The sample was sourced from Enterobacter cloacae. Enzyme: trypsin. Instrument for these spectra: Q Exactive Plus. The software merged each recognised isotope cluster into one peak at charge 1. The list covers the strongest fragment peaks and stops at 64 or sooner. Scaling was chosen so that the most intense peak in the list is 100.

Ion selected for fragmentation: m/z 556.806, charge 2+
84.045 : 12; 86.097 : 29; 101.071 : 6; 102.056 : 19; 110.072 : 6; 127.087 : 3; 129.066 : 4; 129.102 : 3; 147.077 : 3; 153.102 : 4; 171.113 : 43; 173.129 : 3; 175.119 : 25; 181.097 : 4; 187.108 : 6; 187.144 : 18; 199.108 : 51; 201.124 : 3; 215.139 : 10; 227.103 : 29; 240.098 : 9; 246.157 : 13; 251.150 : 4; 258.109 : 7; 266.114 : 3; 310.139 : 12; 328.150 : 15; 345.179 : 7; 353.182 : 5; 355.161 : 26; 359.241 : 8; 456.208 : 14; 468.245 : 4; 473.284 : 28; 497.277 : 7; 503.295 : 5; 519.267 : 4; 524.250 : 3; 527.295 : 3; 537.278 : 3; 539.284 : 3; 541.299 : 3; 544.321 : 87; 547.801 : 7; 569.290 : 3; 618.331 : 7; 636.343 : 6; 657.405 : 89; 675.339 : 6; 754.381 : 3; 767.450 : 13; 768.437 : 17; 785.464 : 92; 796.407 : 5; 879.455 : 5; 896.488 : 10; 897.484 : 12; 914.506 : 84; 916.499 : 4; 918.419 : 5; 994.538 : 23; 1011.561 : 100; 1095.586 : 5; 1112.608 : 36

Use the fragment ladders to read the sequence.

The 2+ precursor ion, m/z 556.806, has neutral mass 1111.597 Da.

y series, reading in from the C-terminus, initial value water plus a proton (19.018):
y1 175.119: +156.101 = R
y2 246.157: +71.038 = A
y3 359.241: +113.084 = L/I
y4 473.284: +114.043 = N
y5 544.321: +71.037 = A
y6 657.405: +113.084 = L/I
y7 785.464: +128.059 = Q
y8 914.506: +129.042 = E
y9 1011.561: +97.055 = P
MH+ exceeds the last y ion by 101.04, corresponding to T

Reading the b ions from the N-terminus, with a proton (1.007) as the start:
b2 199.108: +198.101 = a gap, perhaps P + T
b3 328.150: +129.042 = E
b4 456.208: +128.058 = Q
b5 569.290: +113.082 = L/I
b7 754.381: +185.091 = a gap, perhaps A + N, or G + Q
From the last b ion to the whole peptide (MH+ - H2O): 340.21 = an open gap

The spectrum is assigned to TPEQLANIAR, calculated mass 1111.599 Da. Note that the steps do not separate L from I.

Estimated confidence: 0.99
Fragment annotation:
y9	1011.561
y7	785.464
y6	657.405
y5	544.321
y8	914.506
b2	199.108
a2	171.113
parent	1112.608
immonium L/I	86.097
int PE	227.103
y4	473.284
int PEQ	355.161
y1	175.119
y9-NH3	994.538
immonium E	102.056
y7-NH3	768.437
b3	328.150
b4	456.208
y2	246.157
y8-NH3	897.484
b3-H2O	310.139
immonium E-H2O	84.045
y8-H2O	896.488
int EQ-H2O	240.098
y3	359.241
int EQ	258.109
parent-H2O²⁺	547.801
y9-H2O²⁺	497.277
immonium Q	101.071
int PEQL	468.245
b2-H2O	181.097
b5	569.290
b7	754.381
y5-NH3	527.295
a5	541.299
int PEQLA	539.284